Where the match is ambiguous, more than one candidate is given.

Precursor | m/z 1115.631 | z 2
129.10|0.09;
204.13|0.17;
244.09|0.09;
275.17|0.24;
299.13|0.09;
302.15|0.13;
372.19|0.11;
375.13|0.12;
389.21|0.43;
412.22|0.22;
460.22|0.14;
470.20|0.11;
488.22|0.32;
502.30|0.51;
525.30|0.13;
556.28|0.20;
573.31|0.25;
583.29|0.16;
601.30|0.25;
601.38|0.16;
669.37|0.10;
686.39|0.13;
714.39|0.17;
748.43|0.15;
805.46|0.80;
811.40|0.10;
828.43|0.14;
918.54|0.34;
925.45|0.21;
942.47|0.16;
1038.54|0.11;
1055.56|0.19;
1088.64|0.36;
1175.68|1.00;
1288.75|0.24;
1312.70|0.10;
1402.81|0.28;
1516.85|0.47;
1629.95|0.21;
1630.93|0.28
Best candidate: IGEGMLLNNISGLIGFVLNAGK [highly likely]
PTMs: none; Molecular formula: C100H168N26O29S; Calculated mass: 2229.2191 Da; Cleavages seen: 14 of 21; Source protein: Sulfatase (Amuc_0953, B2UQQ0); Position in protein: 194-215; Taxon: Akkermansia muciniphila
Annotated peaks:
129.10	y(1)-H2O
204.13	y(2)
244.09	int(GEG)
275.17	y(3)
302.15	int(GML)
372.19	y(4)-NH3
375.13	int(GEGM)
389.21	y(4)
460.22	a(5)
488.22	b(5)
502.30	y(5)
573.31	a(6)
583.29	b(6)-H2O
601.30	b(6)
686.39	a(7)
714.39	b(7)
748.43	y(7)
805.46	y(8)
811.40	b(8)-NH3
828.43	b(8)
918.54	y(9)
925.45	b(9)-NH3
942.47	b(9)
1055.56	b(10)
1088.64	y(11)
1175.68	y(12)
1288.75	y(13)
1312.70	b(13)
1402.81	y(14)
1516.85	y(15)
1629.95	y(16)

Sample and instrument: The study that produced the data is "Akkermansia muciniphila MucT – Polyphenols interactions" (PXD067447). Source organism: Akkermansia muciniphila ATCC BAA-835. The sample: strain: MucT (ATCC BAA-835); material: cells; medium: basal medium; treatment: vehicle control; time: 21 h. The digesting enzyme was trypsin. Fragmentation was carried out by HCD, with Orbitrap Exploris 480 as the instrument.